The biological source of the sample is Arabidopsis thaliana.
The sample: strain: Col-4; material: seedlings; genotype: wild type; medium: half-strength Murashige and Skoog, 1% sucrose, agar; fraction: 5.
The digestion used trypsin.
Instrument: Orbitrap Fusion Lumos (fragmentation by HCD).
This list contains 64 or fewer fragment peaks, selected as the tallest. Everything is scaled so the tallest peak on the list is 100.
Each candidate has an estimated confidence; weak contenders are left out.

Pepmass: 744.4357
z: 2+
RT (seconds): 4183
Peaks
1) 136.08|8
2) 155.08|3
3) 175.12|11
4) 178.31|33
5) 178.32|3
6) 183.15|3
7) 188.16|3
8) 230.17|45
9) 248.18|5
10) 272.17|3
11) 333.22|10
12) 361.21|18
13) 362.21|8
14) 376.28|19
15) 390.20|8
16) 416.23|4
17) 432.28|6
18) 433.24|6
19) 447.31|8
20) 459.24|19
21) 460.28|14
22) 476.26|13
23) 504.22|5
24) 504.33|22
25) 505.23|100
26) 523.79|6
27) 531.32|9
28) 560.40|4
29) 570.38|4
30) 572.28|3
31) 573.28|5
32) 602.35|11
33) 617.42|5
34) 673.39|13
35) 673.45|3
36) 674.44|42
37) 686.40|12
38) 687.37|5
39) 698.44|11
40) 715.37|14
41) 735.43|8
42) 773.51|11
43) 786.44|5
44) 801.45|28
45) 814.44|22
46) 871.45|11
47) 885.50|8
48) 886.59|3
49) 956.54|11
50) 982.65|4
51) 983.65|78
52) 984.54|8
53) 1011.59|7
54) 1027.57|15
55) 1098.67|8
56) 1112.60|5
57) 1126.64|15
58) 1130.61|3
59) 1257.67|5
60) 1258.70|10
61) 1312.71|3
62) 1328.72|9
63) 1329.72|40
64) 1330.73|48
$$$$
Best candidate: [TMT6plex]-C[Carbamidomethyl]DPLVGLGAK[TMT6plex]
Probability correct: 0.99
Precursor mass error: -1.0 ppm
Explained intensity: 49%
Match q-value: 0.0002
Order not shown by the fragments: none
Explained peaks: 505.23 is b2 | 983.65 is y8 | 230.17 is intact tag | 674.44 is y5 | 504.33 is y3 | 814.44 is b5 | 376.28 is y1 | 715.37 is b4 | 773.51 is y6 | 871.45 is b6 | 390.20 is b1 | 1098.67 is y9 | 362.21 is a1 | 447.31 is y2 | 735.43 is precursor-H2O 2+ | 984.54 is b7 | 617.42 is y4 | 687.37 is a4 | 786.44 is a5 | 1112.60 is b9 | 886.59 is y7
Probably co-isolated: [TMT6plex]-MVAAAQPIPGFR, charge 2, m/z 743.92; its peaks: 175.12 is y1 | 460.28 is b2 | 476.26 is y4 | 531.32 is b3 | 602.35 is b4 | 673.39 is b5 | 686.40 is y6 | 801.45 is b6 | 885.50 is y8 | 956.54 is y9 | 1011.59 is b8 | 1027.57 is y10 | 1126.64 is y11